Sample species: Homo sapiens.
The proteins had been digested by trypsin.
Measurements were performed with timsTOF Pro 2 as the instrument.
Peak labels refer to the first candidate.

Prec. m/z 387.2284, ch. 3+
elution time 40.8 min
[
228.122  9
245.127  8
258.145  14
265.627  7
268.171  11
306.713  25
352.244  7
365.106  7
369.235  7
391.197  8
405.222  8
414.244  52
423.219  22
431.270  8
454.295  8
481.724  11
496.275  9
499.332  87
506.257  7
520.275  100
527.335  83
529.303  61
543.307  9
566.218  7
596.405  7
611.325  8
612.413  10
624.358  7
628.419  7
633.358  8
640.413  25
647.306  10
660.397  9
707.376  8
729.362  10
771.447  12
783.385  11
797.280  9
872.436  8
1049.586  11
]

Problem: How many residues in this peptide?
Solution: Peptide length = 9 residues.

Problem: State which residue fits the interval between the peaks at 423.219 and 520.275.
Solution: The spacing of 97.056 matches proline (P), whose residue mass is 97.053.

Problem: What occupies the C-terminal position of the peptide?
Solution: K = lysine.

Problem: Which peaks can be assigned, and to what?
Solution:
423.219 y3
520.275 y4
633.358 y5
414.244 b3
640.413 b5
369.235 b6^2
258.145 y2-H2O
612.413 a5
245.127 int(PF)

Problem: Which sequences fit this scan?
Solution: RKEILPFEK [99%]